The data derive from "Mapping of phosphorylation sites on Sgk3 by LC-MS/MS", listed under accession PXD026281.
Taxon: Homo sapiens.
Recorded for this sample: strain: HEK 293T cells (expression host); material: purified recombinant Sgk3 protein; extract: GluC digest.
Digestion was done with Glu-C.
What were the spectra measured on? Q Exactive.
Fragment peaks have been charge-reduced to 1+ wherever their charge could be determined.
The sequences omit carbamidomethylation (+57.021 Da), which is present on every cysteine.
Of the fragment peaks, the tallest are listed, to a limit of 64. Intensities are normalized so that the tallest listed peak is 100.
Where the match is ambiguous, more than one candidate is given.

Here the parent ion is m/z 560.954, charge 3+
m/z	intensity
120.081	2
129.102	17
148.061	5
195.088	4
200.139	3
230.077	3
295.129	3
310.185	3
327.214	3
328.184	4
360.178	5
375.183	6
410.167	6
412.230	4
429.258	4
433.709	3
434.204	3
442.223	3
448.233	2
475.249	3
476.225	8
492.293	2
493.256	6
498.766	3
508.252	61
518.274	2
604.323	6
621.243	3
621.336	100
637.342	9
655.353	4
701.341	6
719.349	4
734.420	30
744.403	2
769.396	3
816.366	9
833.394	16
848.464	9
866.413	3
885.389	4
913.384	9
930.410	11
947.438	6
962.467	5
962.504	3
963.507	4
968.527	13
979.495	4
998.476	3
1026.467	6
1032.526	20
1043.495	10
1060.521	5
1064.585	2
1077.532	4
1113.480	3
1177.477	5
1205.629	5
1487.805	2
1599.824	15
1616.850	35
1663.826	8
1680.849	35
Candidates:
  RAM(+15.99)TKDNNLLGRFE (confident)
Formula: C70H117N23O23S
Theoretical neutral mass: 1679.8413 Da
Intensity explained: 67%
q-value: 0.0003
Observed mass: 1679.840 Da
Annotated peaks: 621.336 y5, 508.252 y4, 1680.849 p, 734.420 y6, 1032.526 a9, 833.394 b7, 930.410 b8-NH3, 1043.495 b9-NH3, 816.366 b7-NH3, 848.464 y7, 476.225 b4, 701.341 b6-H2O, 375.183 b3, 947.438 b8, 604.323 b5, 148.061 y1, 1060.521 b9, 1205.629 y10, 360.178 b6++, 412.230 b4-CH4SO, 655.353 b6-CH4SO, 1077.532 y9, 719.349 b6, 963.507 y8 isotope, 769.396 b7-CH4SO, 962.504 y8, 434.204 y3-NH3, 230.077 int. DN, 295.129 y2, 327.214 int. LGR, 448.233 a4, 120.081 Imm-F